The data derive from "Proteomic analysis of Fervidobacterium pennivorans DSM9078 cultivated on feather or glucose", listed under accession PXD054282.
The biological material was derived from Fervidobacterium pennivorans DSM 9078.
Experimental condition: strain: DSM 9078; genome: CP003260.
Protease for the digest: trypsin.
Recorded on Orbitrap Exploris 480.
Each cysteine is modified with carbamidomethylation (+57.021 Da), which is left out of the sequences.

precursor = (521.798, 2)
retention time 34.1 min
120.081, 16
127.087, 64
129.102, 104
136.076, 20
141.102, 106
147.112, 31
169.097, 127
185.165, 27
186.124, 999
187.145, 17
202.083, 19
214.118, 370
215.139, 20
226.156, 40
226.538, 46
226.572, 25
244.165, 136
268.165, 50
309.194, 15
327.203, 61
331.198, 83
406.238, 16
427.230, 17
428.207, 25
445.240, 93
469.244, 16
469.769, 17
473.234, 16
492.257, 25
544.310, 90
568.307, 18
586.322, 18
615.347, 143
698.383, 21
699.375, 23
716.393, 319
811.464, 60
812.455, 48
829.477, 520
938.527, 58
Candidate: NVLTAVNSPK
Posterior probability: 99%
Molecular formula: C45H79N13O15 | Bonds covered: 8 of 9 | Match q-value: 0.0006 | Source protein: Serine-pyruvate aminotransferase/archaeal aspartate aminotransferase (Ferpe_0342, H9UAE0) | Protein's organism: Fervidobacterium pennivorans | Neutral mass: 1041.581 Da | Stretches of unproven order: N1-V2
Explained peaks: [(147.112, "y1"), (244.165, "y2"), (331.198, "y3"), (445.240, "y4"), (544.310, "y5"), (615.347, "y6"), (716.393, "y7"), (829.477, "y8"), (214.118, "b2"), (327.203, "b3"), (129.102, "y1-H2O"), (226.156, "y2-H2O"), (427.230, "y4-H2O"), (698.383, "y7-H2O"), (811.464, "y8-H2O"), (812.455, "y8-NH3"), (406.238, "y8-H2O^2+"), (309.194, "b3-H2O"), (186.124, "a2"), (187.145, "int(LT-CO)"), (202.083, "int(NS)"), (215.139, "int(LT)")]